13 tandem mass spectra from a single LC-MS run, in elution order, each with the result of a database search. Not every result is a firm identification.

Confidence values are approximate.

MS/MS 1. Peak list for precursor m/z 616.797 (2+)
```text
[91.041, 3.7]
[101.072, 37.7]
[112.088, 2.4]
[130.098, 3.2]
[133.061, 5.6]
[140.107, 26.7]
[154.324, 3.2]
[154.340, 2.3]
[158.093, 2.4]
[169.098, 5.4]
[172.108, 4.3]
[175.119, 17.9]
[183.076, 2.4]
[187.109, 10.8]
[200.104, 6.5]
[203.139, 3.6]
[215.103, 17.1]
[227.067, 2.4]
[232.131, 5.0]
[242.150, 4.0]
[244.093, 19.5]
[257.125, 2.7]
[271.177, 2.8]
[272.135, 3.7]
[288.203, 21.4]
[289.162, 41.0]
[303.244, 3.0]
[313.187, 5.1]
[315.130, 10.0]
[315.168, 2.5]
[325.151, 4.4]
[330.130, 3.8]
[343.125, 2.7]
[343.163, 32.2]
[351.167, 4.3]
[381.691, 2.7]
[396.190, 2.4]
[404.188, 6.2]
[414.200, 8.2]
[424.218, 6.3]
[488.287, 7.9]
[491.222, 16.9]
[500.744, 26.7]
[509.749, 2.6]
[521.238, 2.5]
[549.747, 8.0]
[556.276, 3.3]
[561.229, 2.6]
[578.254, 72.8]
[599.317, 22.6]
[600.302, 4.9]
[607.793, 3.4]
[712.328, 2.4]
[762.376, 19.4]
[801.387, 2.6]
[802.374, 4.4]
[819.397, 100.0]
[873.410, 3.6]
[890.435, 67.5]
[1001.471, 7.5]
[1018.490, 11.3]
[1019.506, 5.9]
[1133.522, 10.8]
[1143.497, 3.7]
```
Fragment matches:
175.119  y_1 +R
289.162  y_2 +N
404.188  y_3 +D
491.222  y_4 +S
578.254  y_5 +S
762.376  y_6 +K(+56.03)
381.691  y_6^2
819.397  y_7 +G
890.435  y_8 +A
1018.490  y_9 +Q
509.749  y_9^2
1133.522  y_10 +D
215.103  b_2 +VD
343.163  b_3 +Q
414.200  b_4 +A
158.093  y_1-17
272.135  y_2-17
561.229  y_5-17
801.387  y_7-18
802.374  y_7-17
873.410  y_8-17
1001.471  y_9-17
500.744  y_9-18^2
325.151  b_3-18
396.190  b_4-18
187.109  a_2
315.168  a_3
607.793  prec-18^2
172.108  int(QA-28)
200.104  int(QA)
242.150  int(GK(+56.03))
244.093  int(DQ)
257.125  int(QAG)
313.187  int(AGK(+56.03))
315.130  int(DQA)
101.072  imm. Q
112.088  imm. R-17
Matches:
1) VDQAGK(+56.03)SSDNR 90%
Intensity explained: 78% | Species: Homo sapiens | Stretches of unproven order: none

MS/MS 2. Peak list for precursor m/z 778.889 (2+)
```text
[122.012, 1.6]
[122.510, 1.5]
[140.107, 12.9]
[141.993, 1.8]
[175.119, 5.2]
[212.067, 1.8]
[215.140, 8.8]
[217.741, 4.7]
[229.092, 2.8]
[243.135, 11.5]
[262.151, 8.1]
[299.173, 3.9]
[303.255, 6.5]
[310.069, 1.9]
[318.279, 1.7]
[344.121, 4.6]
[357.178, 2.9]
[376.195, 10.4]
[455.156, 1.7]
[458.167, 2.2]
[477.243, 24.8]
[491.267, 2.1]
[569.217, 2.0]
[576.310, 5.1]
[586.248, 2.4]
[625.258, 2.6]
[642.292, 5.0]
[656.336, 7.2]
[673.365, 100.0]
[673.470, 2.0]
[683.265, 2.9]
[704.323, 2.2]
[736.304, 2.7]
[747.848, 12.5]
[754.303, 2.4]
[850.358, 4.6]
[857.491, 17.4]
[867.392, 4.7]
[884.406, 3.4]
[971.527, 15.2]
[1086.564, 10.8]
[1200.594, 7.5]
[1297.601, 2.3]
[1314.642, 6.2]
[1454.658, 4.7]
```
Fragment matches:
175.119  y_1 +R
262.151  y_2 +S
376.195  y_3 +N
477.243  y_4 +T
576.310  y_5 +V
673.365  y_6 +P
857.491  y_7 +K(+56.03)
971.527  y_8 +N
1086.564  y_9 +D
1200.594  y_10 +N
1314.642  y_11 +N
243.135  b_2 +LE
357.178  b_3 +N
586.248  b_5 +ND
884.406  b_7 +NK(+56.03)
656.336  y_6-17
569.217  b_5-17
683.265  b_6-17
867.392  b_7-17
215.140  a_2
229.092  int(NN)
299.173  int(NK(+56.03))
344.121  int(NND)
458.167  int(NNDN)
Matches:
1) LENNDNK(+56.03)PVTNSR 90%
Intensity explained: 77% | Stretches of unproven order: L1-E2

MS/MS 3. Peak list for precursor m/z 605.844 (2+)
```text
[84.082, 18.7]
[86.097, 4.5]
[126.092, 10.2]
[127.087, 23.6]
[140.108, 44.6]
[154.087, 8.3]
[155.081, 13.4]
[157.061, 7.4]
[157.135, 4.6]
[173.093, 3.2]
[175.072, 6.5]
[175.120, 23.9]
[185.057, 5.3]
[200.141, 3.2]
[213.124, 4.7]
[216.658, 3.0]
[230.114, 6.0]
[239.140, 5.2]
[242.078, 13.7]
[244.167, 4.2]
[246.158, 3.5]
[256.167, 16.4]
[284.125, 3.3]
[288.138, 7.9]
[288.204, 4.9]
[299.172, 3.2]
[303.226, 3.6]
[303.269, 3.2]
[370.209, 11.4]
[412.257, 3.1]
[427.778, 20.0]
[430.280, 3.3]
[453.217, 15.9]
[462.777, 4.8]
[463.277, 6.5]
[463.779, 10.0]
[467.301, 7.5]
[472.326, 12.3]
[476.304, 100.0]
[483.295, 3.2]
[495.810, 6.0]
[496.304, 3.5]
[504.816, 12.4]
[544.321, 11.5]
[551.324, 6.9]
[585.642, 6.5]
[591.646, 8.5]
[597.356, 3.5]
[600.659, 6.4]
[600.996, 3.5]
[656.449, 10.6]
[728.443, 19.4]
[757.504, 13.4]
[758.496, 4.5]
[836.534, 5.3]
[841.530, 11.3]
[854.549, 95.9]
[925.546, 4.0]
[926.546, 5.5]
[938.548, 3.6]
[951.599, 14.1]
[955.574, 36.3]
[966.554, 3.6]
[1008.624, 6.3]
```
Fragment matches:
175.120  y_1 +R
288.204  y_2 +I
472.326  y_3 +K(+56.03)
656.449  y_4 +K(+56.03)
854.549  y_6 +PT
427.778  y_6^2
951.599  y_7 +P
476.304  y_7^2
1008.624  y_8 +G
504.816  y_8^2
836.534  y_6-18
467.301  y_7-18^2
495.810  y_8-18^2
496.304  y_8-17^2
185.057  b_2-18
242.078  b_3-18
175.072  a_2
127.087  int(GP-28)
155.081  int(GP)
86.097  imm. L/I
Matches:
1) DSGPPTK(+56.03)K(+56.03)IR 90%
Intensity explained: 51% | Species: Homo sapiens | Stretches of unproven order: D1-S2, P5-T6

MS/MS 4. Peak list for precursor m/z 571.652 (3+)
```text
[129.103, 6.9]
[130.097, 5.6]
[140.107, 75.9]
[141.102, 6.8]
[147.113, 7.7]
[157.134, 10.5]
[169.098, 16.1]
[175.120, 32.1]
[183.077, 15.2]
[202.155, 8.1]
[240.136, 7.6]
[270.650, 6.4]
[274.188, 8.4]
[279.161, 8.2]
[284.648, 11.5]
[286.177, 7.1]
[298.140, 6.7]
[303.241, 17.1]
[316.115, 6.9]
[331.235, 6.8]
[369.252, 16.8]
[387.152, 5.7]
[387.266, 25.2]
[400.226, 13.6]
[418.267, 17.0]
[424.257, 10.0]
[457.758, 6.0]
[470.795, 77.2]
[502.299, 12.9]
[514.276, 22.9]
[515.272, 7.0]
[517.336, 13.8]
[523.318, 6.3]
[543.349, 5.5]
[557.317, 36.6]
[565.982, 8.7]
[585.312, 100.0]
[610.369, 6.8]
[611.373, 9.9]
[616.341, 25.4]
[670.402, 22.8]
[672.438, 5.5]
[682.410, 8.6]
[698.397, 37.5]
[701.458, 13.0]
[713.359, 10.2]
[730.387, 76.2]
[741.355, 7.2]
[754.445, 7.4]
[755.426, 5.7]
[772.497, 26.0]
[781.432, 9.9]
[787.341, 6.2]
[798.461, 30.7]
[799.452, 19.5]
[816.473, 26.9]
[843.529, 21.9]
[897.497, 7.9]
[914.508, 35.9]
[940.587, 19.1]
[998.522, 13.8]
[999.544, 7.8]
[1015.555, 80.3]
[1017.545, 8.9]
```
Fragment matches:
175.120  y_1 +R
274.188  y_2 +V
502.299  y_4 +DL
616.341  y_5 +N
730.387  y_6 +N
914.508  y_7 +K(+56.03)
457.758  y_7^2
1015.555  y_8 +T
514.276  b_5
585.312  b_6 +A
698.397  b_7 +I
799.452  b_8 +T
713.359  y_6-17
998.522  y_8-17
284.648  b_6-17^2
781.432  b_8-18
557.317  a_6
670.402  a_7
565.982  prec-17^3
286.177  int(TK(+56.03))
Matches:
1) TRAANAITK(+56.03)NNDLVR 90%
Intensity explained: 48% | Species: Homo sapiens | Stretches of unproven order: T1-N5, D12-L13

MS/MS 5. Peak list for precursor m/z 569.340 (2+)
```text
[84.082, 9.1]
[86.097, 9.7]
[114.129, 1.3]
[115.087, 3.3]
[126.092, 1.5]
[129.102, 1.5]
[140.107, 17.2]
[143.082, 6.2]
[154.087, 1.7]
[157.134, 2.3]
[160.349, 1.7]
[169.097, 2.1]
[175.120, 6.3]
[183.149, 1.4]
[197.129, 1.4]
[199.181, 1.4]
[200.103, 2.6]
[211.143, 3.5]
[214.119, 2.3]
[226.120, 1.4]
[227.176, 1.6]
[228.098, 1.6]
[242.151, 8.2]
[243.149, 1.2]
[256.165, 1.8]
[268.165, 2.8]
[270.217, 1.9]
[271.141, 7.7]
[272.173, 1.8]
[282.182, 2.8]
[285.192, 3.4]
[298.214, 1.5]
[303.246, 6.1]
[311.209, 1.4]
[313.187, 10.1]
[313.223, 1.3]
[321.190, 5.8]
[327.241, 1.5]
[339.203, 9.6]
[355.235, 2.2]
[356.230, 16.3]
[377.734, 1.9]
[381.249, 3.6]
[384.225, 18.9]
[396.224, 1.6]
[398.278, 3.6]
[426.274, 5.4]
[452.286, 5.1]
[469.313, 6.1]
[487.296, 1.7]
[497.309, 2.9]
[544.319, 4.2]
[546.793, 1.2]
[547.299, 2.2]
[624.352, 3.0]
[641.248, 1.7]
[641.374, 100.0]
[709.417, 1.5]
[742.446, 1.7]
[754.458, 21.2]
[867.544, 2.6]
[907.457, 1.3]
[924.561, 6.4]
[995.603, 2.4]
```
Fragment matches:
175.120  y_1 +R
487.296  y_4 +GK(+56.03)A
544.319  y_5 +G
641.374  y_6 +P
321.190  y_6^2
754.458  y_7 +L
377.734  y_7^2
867.544  y_8 +L
924.561  y_9 +G
995.603  y_10 +A
143.082  b_2 +AA
214.119  b_3 +A
271.141  b_4 +G
384.225  b_5 +L
497.309  b_6 +L
624.352  y_6-17
115.087  a_2
356.230  a_5
469.313  a_6
183.149  int(LP-28)
199.181  int(LL-28)
200.103  int(AAG)
211.143  int(LP)
227.176  int(LL)
242.151  int(GK(+56.03))
256.165  int(K(+56.03)A)
268.165  int(LPG)
313.187  int(GK(+56.03)A)
355.235  int(AGLL)
381.249  int(GLLP)
396.224  int(PGGK(+56.03))
86.097  imm. L/I
Matches:
1) AAAGLLPGGK(+56.03)AR 90%
Intensity explained: 73% | Species: Homo sapiens | Stretches of unproven order: G9-A11

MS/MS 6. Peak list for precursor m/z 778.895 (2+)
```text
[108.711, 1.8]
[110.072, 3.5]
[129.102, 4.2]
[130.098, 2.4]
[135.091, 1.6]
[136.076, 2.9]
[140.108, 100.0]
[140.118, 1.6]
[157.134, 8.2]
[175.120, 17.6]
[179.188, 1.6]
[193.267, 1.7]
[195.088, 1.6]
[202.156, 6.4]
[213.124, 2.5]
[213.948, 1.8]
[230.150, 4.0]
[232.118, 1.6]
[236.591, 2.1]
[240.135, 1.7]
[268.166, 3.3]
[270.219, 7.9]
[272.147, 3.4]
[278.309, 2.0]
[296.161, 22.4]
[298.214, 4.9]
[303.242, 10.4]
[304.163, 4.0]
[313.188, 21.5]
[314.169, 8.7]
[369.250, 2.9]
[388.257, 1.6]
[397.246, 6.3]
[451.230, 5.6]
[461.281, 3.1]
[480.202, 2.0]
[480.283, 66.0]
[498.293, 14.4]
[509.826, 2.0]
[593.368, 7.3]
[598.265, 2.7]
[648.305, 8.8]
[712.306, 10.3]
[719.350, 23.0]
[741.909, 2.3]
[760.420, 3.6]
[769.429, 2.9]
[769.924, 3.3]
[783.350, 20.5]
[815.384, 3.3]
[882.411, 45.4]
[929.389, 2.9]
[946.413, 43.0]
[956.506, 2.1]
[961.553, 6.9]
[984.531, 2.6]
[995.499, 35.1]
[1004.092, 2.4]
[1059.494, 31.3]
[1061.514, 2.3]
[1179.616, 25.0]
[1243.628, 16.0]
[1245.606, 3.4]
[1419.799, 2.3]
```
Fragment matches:
175.120  y_1 +R
304.163  y_2 +E
451.230  y_3 +F
598.265  y_4 +M(+15.99)
712.306  y_5 +N
783.350  y_6 +A
946.413  y_7 +Y
1059.494  y_8 +L
1243.628  y_9 +K(+56.03)
314.169  b_2 +EK(+56.03)
498.293  b_3 +K(+56.03)
719.350  y_6-64
882.411  y_7-64
929.389  y_7-17
995.499  y_8-64
1179.616  y_9-64
296.161  b_2-18
480.283  b_3-18
593.368  b_4-18
270.219  int(K(+56.03)L-28)
298.214  int(K(+56.03)L)
369.250  int(K(+56.03)K(+56.03))
136.076  imm. Y
Matches:
1) EK(+56.03)K(+56.03)LYANM(+15.99)FER 90%
Intensity explained: 63% | Species: Homo sapiens | Stretches of unproven order: E1-K2

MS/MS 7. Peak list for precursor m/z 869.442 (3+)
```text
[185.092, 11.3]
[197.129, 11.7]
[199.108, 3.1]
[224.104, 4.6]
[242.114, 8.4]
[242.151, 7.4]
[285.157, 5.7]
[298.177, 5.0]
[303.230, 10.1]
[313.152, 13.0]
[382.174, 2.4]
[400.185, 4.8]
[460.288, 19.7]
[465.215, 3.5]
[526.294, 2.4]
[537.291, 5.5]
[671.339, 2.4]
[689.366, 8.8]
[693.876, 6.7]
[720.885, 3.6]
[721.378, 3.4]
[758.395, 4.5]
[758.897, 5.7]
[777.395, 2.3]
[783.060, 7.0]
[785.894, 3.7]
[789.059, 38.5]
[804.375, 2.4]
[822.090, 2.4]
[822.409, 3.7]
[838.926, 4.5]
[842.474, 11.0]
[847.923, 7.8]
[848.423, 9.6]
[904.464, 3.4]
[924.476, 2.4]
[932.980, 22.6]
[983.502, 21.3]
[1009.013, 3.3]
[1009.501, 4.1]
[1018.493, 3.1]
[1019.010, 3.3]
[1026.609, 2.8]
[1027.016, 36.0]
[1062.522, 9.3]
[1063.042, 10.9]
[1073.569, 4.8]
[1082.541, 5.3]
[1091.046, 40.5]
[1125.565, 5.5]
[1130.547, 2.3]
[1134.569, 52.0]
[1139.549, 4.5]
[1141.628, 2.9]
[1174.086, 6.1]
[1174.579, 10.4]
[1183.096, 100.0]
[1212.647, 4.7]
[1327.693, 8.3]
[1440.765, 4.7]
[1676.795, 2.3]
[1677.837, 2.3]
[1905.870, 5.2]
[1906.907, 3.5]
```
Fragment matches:
847.923  y_13^2
904.464  y_14^2 +I
932.980  y_15^2 +G
983.502  y_16^2 +T
1027.016  y_17^2 +S
1091.046  y_19^2 +GA
1134.569  y_20^2 +S
1183.096  y_21^2 +P
789.059  y_21^3
822.090  y_22^3 +V
242.151  b_3 +AAV
838.926  y_13-18^2
1018.493  y_17-17^2
1082.541  y_19-17^2
1125.565  y_20-18^2
1174.086  y_21-18^2
1174.579  y_21-17^2
185.092  int(PS)
197.129  int(VP)
224.104  int(PSG-18)
242.114  int(PSG)
313.152  int(PSGA)
400.185  int(PSGAS)
848.423  y_13^2 M+1
Matches:
1) AAVPSGASTGIYEALELRDNDK(+72.02)TR 35%

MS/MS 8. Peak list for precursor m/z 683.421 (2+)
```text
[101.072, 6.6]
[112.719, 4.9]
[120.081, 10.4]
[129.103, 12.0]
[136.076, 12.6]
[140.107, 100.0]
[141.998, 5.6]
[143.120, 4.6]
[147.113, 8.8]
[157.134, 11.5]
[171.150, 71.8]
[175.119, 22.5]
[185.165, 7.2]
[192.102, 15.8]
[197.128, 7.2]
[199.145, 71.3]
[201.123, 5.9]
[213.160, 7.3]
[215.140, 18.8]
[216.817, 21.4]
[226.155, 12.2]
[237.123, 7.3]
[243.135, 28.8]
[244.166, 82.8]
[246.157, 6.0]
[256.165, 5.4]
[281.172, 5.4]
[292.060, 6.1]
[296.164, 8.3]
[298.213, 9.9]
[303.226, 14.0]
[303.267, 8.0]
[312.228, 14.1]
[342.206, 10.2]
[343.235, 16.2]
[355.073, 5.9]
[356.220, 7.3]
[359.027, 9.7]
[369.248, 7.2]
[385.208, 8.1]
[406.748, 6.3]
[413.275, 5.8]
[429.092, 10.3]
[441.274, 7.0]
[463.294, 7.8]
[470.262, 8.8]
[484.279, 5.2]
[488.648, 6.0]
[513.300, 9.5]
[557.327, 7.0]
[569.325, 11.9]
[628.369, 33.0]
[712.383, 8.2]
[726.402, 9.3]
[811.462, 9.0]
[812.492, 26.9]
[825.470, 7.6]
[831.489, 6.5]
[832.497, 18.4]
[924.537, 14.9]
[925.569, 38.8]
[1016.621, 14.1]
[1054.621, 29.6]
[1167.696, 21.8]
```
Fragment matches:
147.113  y_1 +K
244.166  y_2 +P
343.235  y_3 +V
557.327  y_5 +DV
628.369  y_6 +A
812.492  y_7 +K(+56.03)
406.748  y_7^2
925.569  y_8 +L
463.294  y_8^2
1054.621  y_9 +E
1167.696  y_10 +L
199.145  b_2 +VV
312.228  b_3 +L
441.274  b_4 +E
924.537  b_8
129.103  y_1-18
226.155  y_2-18
171.150  a_2
413.275  a_4
185.165  int(VL-28)
197.128  int(VP)
213.160  int(VL)
215.140  int(LE-28)
243.135  int(LE)
256.165  int(K(+56.03)A)
298.213  int(LK(+56.03))
342.206  int(VLE)
356.220  int(LEL)
369.248  int(LK(+56.03)A)
385.208  int(ADVV)
470.262  int(K(+56.03)ADV)
484.279  int(LK(+56.03)AD)
Matches:
1) VVLELK(+56.03)ADVVPK 90%
Intensity explained: 61% | Species: Homo sapiens | Stretches of unproven order: none

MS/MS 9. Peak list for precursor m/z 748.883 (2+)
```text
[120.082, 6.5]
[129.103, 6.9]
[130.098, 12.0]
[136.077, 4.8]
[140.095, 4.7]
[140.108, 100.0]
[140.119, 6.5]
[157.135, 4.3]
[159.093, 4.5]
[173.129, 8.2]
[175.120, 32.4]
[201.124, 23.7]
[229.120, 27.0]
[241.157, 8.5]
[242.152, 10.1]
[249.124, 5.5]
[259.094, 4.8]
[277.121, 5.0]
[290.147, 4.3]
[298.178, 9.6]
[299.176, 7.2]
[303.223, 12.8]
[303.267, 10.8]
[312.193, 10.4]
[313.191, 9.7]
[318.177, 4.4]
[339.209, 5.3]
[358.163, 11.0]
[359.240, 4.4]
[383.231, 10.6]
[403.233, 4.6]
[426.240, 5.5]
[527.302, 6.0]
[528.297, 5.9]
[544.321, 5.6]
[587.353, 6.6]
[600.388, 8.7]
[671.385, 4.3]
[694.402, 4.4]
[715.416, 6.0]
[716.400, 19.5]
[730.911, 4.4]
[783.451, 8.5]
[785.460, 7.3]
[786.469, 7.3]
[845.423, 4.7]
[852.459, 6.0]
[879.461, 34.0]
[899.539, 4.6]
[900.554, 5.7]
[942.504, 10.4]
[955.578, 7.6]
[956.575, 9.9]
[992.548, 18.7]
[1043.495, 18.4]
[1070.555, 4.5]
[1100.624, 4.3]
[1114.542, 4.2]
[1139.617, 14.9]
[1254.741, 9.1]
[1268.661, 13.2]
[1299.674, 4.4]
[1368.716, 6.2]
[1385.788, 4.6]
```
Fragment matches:
175.120  y_1 +R
290.147  y_2 +D
403.233  y_3 +L
587.353  y_4 +K(+56.03)
716.400  y_5 +E
879.461  y_6 +Y
992.548  y_7 +L
1139.617  y_8 +F
1268.661  y_9 +E
229.120  b_2 +VE
358.163  b_3 +E
201.124  a_2
120.082  imm. F
136.077  imm. Y
Matches:
1) VEEFLYEK(+56.03)LDR 90%
Intensity explained: 33% | Species: Homo sapiens | Stretches of unproven order: V1-E2

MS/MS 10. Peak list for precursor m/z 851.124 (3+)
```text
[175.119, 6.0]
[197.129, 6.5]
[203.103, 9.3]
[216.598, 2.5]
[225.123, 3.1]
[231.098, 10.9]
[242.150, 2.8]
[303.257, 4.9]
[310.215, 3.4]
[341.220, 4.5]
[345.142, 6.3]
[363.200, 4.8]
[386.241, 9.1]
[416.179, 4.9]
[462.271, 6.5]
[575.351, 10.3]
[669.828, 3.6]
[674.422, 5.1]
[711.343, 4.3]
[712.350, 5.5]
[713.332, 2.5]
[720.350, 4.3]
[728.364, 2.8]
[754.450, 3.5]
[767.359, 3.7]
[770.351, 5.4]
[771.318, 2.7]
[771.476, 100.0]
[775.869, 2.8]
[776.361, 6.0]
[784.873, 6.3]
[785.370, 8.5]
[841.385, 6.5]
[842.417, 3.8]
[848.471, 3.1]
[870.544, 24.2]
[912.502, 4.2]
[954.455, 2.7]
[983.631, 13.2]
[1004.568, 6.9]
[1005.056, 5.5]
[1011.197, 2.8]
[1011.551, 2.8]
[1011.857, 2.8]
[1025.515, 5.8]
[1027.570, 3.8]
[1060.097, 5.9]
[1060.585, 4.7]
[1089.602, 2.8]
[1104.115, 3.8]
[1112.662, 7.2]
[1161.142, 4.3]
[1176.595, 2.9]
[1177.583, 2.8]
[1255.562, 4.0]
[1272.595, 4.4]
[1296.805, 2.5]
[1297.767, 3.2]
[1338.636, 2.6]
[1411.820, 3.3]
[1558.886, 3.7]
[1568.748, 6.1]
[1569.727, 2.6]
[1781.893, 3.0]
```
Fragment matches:
175.119  y_1 +R
363.200  y_3 +ST
462.271  y_4 +V
575.351  y_5 +L
674.422  y_6 +V
771.476  y_7 +P
386.241  y_7^2
870.544  y_8 +V
983.631  y_9 +I
1112.662  y_10 +E
1296.805  y_11 +K(+56.03)
1411.820  y_12 +D
1558.886  y_13 +F
848.471  y_14^2 +H
912.502  y_16^2 +AG
1004.568  y_17^2 +K(+56.03)
1104.115  y_19^2 +AQ
1161.142  y_20^2 +N
231.098  b_2 +TE
345.142  b_3 +N
416.179  b_4 +A
728.364  b_6 +QK(+56.03)
1255.562  b_11
720.350  b_12^2 +K(+56.03)
1568.748  b_13 +E
784.873  b_13^2
754.450  y_7-17
775.869  b_13-18^2
776.361  b_13-17^2
203.103  a_2
197.129  int(VP)
310.215  int(IVP)
785.370  b_13^2 M+1
Matches:
1) TENAQK(+56.03)AGHFDK(+56.03)EIVPVLVSTR 90%
Intensity explained: 72% | Species: Homo sapiens | Stretches of unproven order: T1-E2, A7-G8, S20-T21

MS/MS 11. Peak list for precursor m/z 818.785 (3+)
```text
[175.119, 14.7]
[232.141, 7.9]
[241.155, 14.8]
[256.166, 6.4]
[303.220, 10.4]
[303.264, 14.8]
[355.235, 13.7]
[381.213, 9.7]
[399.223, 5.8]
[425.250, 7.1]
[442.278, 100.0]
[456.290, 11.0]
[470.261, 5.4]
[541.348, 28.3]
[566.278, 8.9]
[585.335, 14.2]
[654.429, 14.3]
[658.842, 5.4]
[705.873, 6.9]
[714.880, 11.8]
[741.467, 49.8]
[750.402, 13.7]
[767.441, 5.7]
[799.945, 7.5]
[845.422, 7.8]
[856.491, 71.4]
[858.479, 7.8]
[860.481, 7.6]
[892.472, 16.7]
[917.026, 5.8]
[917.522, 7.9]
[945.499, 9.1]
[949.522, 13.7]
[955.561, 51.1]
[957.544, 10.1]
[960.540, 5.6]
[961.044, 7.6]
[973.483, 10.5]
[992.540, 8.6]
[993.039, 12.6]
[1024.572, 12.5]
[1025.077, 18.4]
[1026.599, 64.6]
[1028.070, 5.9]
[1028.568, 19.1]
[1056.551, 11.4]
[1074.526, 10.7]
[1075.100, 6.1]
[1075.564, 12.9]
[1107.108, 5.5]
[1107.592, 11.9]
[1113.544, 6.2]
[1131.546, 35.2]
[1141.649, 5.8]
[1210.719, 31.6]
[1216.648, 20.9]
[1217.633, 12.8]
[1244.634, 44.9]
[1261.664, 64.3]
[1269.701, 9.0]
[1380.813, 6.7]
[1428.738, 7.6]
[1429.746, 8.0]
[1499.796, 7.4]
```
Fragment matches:
175.119  y_1 +R
232.141  y_2 +G
442.278  y_4 +PI
541.348  y_5 +V
654.429  y_6 +L
741.467  y_7 +S
856.491  y_8 +D
955.561  y_9 +V
1026.599  y_10 +A
456.290  b_4
585.335  b_5 +E
1428.738  b_12
714.880  b_12^2
1499.796  b_13 +A
750.402  b_13^2
799.945  b_14^2 +V
425.250  y_4-17
705.873  b_12-18^2
1429.746  b_12 M+1
Matches:
1) ISVREPM(+15.99)QTGIK(+72.02)AVDSLVPIGR 65%

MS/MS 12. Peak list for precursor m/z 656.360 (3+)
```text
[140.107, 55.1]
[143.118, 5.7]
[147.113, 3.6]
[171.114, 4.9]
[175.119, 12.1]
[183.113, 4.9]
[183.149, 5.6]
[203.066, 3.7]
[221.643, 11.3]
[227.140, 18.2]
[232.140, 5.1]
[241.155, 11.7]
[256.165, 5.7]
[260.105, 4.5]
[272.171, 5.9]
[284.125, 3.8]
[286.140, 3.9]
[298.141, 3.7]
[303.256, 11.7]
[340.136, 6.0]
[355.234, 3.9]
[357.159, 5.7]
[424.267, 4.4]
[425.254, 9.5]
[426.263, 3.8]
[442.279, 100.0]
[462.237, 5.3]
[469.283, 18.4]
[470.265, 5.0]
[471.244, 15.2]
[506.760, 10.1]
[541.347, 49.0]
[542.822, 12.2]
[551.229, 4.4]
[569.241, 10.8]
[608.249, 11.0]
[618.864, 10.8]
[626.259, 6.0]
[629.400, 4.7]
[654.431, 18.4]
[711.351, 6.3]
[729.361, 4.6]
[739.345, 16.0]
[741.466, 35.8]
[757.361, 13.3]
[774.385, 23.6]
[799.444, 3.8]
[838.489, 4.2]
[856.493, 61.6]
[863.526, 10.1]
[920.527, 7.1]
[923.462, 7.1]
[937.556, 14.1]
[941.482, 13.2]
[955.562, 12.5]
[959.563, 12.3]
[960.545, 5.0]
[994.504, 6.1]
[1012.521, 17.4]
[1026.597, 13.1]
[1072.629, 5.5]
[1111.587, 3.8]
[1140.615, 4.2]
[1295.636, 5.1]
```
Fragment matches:
175.119  y_1 +R
232.140  y_2 +G
442.279  y_4 +PI
221.643  y_4^2
541.347  y_5 +V
654.431  y_6 +L
741.466  y_7 +S
856.493  y_8 +D
955.562  y_9 +V
1026.597  y_10 +A
757.361  b_7
941.482  b_8 +K(+56.03)
471.244  b_8^2
1012.521  b_9 +A
506.760  b_9^2
1111.587  b_10 +V
424.267  y_4-18
425.254  y_4-17
838.489  y_8-18
937.556  y_9-18
469.283  y_9-18^2
340.136  b_3-18
569.241  b_5-18
626.259  b_6-18
739.345  b_7-18
923.462  b_8-18
462.237  b_8-18^2
994.504  b_9-18
1295.636  b_12-18
729.361  a_7
143.118  int(GI-28)
171.114  int(GI)
203.066  int(DS)
256.165  int(K(+56.03)A)
260.105  int(MQ)
286.140  int(AVD)
355.234  int(GIK(+56.03))
357.159  int(PMQ)
470.265  int(K(+56.03)AVD)
Matches:
1) EPMQTGIK(+56.03)AVDSLVPIGR 90%
Intensity explained: 69% | Species: Homo sapiens | Stretches of unproven order: E1-I7, P15-I16

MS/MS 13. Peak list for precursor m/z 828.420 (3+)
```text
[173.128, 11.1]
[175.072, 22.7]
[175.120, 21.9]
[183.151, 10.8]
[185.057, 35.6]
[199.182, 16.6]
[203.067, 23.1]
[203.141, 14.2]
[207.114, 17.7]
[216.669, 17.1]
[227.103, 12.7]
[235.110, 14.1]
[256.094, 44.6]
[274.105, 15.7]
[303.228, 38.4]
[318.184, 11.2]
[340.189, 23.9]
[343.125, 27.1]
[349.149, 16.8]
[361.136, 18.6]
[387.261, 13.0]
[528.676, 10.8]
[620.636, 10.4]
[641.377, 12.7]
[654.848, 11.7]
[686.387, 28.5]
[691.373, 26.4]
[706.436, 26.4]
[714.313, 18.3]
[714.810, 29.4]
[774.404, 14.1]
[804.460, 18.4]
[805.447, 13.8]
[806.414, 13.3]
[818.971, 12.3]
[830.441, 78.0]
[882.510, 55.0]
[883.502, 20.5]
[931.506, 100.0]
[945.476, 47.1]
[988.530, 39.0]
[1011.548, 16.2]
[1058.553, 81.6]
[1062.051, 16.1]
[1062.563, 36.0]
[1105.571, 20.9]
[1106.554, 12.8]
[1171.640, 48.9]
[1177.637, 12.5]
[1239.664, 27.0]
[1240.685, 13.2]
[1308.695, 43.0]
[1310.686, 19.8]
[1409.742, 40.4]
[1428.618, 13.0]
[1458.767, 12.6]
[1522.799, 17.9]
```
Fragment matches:
175.120  y_1 +R
686.387  y_5
830.441  y_7 +GS
945.476  y_8 +D
1058.553  y_9 +L
1171.640  y_10 +I
1308.695  y_11 +H
654.848  y_11^2
1409.742  y_12 +T
931.506  y_16^2
988.530  y_17^2 +N
1105.571  y_19^2 +SF
203.067  b_2 +DS
274.105  b_3 +A
361.136  b_4 +S
185.057  b_2-18
256.094  b_3-18
343.125  b_4-18
175.072  a_2
207.114  int(SF-28)
227.103  int(PE)
235.110  int(SF)
340.189  int(PEL)
349.149  int(SFN)
Matches:
1) DSASFNPELLTHILDGSPEK(+56.03)TR 80%

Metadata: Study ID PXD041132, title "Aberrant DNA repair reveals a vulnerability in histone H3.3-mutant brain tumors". The sample comes from Homo sapiens. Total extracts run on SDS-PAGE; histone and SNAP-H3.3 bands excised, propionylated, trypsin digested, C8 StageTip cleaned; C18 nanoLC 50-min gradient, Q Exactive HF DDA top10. Experimental condition: strain: U2OS; material: cells (histone gel bands from total extract). Protease for the digest: trypsin. The spectra come from Q Exactive HF, and fragmentation was by HCD.